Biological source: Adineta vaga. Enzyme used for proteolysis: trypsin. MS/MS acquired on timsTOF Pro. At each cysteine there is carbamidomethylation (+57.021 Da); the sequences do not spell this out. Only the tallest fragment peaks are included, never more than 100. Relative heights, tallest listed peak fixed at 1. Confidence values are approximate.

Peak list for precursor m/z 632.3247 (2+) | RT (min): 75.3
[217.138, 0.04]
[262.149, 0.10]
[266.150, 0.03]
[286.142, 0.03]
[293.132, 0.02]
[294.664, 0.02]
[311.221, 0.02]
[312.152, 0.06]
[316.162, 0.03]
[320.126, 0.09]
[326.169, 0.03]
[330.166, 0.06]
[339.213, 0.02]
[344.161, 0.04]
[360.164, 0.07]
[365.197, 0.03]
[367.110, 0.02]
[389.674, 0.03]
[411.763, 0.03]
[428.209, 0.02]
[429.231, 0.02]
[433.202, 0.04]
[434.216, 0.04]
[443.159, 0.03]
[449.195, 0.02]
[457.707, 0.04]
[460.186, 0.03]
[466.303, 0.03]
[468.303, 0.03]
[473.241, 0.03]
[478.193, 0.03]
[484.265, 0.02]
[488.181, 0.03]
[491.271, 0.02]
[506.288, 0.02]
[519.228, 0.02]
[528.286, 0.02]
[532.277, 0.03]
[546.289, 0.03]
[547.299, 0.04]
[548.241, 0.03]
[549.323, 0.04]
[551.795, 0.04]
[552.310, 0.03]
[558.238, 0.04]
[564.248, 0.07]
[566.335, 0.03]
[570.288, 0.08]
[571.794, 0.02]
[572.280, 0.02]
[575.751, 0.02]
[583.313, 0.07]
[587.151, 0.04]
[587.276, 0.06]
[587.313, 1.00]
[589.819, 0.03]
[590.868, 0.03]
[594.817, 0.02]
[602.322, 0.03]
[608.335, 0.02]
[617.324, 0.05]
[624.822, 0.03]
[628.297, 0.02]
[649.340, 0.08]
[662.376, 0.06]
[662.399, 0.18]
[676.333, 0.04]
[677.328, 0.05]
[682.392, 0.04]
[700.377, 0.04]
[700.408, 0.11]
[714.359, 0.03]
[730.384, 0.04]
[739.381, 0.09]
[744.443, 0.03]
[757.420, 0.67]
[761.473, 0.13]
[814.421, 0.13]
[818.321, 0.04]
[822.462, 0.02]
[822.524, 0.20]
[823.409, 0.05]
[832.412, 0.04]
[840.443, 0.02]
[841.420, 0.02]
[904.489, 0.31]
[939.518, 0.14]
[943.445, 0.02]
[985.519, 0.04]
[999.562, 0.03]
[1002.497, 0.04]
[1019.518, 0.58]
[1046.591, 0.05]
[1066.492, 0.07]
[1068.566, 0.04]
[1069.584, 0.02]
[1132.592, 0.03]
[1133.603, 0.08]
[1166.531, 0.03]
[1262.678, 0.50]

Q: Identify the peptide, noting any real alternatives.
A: MLDFGIPLDSR
ID confidence: secure, 99%

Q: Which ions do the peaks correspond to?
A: 217.138 -> a(2), 262.149 -> y(2), 320.126 -> internal DFG, 326.169 -> internal PLD, 360.164 -> b(3), 473.241 -> y(4)-NH3, 564.248 -> b(5), 570.288 -> y(5)-NH3, 587.313 -> y(5), 649.340 -> a(6), 677.328 -> b(6), 682.392 -> y(6)-H2O, 700.408 -> y(6), 757.420 -> y(7), 904.489 -> y(8), 1002.497 -> b(9), 1019.518 -> y(9), 1132.592 -> y(10)

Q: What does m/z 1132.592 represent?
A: At m/z 1132.592 the ion is y(10), which denotes the last 10 residues (LDFGIPLDSR), charge 1+.

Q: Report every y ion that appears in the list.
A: y2, y5, y6, y7, y8, y9 and y10.

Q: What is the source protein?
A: Uncharacterized protein (EDS130_LOCUS3598, A0A813R3F3, Adineta ricciae), residues 591 to 601; the same sequence is also encoded elsewhere (other genes: 7).